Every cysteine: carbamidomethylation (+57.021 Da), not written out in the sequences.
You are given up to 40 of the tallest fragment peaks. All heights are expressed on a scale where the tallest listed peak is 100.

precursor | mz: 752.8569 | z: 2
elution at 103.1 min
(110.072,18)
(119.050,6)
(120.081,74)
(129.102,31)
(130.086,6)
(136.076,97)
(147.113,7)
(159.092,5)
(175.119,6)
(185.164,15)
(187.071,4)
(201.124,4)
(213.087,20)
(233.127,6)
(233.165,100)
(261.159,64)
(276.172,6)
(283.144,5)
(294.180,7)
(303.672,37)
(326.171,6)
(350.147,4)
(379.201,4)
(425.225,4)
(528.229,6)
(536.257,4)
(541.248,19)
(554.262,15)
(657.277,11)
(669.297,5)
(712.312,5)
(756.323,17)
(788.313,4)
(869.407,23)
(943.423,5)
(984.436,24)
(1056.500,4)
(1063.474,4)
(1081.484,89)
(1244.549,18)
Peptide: LFYPDLSDEMFK
How sure: near certain
Not ruled out: none found
Calculated monoisotopic mass: 1503.6956 Da; Mass error: +2.4 ppm; Explained intensity: 84%; Backbone bonds with an ion: 10 of 11; Organism: Streptococcus mutans; Measured neutral mass: 1503.699 Da; Order not fixed by the main ion series: L1-F2
Ions assigned:
mz,ion
120.08,imm. F
129.10,y1-H2O
130.09,y1-NH3
136.08,imm. Y
147.11,y1
201.12,int LS
213.09,int PD
233.17,a2
261.16,b2
276.17,y2-H2O
294.18,y2
326.17,int PDL
425.23,y3
528.23,int PDLSD
536.26,y4-H2O
541.25,y9^2+
554.26,y4
657.28,int PDLSDE
669.30,y5
756.32,y6
869.41,y7
984.44,y8
1063.47,y9-H2O
1081.48,y9
1244.55,y10

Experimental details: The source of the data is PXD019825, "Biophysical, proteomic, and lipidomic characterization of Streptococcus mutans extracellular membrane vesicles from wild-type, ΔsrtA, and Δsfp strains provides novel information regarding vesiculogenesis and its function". The sample originates from Streptococcus mutans serotype C. Peptides were generated by digestion with trypsin. Which instrument? Q Exactive HF.